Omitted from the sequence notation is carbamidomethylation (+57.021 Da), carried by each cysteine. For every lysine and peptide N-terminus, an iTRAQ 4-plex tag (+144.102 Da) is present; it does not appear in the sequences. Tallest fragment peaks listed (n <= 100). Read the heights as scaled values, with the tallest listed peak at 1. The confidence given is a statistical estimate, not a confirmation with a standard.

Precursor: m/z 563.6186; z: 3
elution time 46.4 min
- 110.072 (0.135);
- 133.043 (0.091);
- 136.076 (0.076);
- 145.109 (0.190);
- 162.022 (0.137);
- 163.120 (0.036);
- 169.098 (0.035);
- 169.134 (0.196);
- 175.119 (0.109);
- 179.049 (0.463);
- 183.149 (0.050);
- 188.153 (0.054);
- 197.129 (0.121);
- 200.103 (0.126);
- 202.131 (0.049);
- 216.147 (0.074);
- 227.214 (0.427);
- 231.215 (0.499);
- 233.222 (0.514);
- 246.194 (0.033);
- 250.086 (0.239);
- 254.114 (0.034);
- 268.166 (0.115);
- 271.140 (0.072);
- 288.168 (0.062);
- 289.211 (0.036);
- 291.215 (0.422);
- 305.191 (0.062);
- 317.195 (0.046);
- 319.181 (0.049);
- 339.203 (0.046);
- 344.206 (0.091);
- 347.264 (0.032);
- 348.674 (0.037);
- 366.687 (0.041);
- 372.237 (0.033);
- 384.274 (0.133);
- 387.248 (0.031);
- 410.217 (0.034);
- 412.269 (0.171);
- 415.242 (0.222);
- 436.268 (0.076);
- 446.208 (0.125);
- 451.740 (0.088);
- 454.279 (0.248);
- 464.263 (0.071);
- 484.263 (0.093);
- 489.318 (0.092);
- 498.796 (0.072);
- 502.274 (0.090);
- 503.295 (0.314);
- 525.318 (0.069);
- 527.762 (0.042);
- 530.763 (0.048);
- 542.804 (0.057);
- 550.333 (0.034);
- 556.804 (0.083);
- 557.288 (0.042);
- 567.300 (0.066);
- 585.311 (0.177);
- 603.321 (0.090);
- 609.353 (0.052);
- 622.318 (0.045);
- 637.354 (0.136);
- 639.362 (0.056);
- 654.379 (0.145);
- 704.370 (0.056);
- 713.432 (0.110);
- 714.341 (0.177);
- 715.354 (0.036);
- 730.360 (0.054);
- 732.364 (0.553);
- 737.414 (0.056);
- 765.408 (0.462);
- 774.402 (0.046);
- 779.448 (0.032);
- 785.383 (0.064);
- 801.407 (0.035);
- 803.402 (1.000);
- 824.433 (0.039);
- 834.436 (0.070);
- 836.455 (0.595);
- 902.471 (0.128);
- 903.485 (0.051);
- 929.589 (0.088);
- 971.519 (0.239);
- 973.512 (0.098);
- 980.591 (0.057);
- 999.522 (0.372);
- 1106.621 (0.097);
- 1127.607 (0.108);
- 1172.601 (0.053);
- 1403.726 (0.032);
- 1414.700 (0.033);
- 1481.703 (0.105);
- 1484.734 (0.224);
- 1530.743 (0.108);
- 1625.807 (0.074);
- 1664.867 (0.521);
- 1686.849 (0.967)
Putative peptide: AQASTEAVAQAAPVAC, probability 0.99
Monoisotopic mass: 1687.8321 Da; Precursor mass error: +1.1 ppm; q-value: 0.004; Organism: Neisseria gonorrhoeae
Peaks accounted for: 133.043 is imm. C(cam), 145.109 is whole tag, 179.049 is y1, 188.153 is a1, 216.147 is b1, 250.086 is y2, 268.166 is internal APV, 271.140 is internal AQA, 339.203 is internal AAPV, 344.206 is b2, 387.248 is a3, 415.242 is b3, 446.208 is y4, 484.263 is b4-H2O, 502.274 is b4, 585.311 is b5-H2O, 603.321 is b5, 704.370 is a6, 732.364 is b6, 785.383 is b7-H2O, 803.402 is b7, 902.471 is b8, 973.512 is b9, 1172.601 is b11

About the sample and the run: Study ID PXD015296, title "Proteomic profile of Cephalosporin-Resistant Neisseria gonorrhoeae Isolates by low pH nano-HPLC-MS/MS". organism=Neisseria gonorrhoeae. Cells grown 20 h on GC agar, lysed in urea/SDS with sonication, reduced, alkylated, acetone-precipitated, trypsin-digested, iTRAQ 4plex labelled and pooled; high-pH RP fractionation into 12 fractions; nano-LC C18 on Q Exactive. Digestion was done with trypsin. Spectra from Q Exactive.